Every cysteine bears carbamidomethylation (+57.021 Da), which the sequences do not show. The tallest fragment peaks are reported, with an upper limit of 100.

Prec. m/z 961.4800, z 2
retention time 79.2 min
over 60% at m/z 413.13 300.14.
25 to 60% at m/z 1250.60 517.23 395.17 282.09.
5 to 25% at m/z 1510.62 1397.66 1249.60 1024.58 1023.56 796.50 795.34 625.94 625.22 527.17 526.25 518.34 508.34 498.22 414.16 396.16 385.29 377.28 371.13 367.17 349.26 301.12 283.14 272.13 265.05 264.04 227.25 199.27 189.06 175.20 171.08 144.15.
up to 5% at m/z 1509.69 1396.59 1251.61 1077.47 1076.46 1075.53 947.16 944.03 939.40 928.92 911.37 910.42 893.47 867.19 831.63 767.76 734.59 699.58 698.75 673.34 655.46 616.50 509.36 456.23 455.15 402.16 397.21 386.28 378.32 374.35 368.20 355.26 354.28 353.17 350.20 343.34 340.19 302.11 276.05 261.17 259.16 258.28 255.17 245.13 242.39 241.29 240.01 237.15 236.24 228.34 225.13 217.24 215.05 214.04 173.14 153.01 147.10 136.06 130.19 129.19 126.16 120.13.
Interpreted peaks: y1 +R at 175.20, y4 +KVD at 517.23, y6 +YD at 795.34, y7 +D at 910.42, y8 +I at 1023.56, y10 +PE at 1249.60, y10++ at 625.22, y11 +F at 1396.59, y12 +I at 1509.69, b2 +(ac)-EQ at 300.14, b3 +I at 413.13, b4 +I at 526.25, b5 +F at 673.34, y3-H2O at 371.13, y7-NH3 at 893.47, b2-H2O at 282.09, b3-H2O at 395.17, b4-H2O at 508.34, b5-H2O at 655.46, a1 at 144.15, a3 at 385.29, a4 at 498.22, imm F at 120.13, imm Y at 136.06, b3 13C at 414.16, y4 13C at 518.34, y6 13C at 796.50
Interpretation: (ac)-EQIIFPEIDYDKVDR - 35%
Neutral mass: 1920.945 Da

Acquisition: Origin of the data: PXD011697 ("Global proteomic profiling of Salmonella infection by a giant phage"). The sample under study is from Salmonella phage SPN3US. Recorded for this sample: material: cells; medium: M9CA medium with glucose. The proteins underwent trypsin digestion. The experiment used Orbitrap Fusion Lumos as its mass spectrometer. Low-resolution MS/MS; allow 0.5 m/z on fragment masses.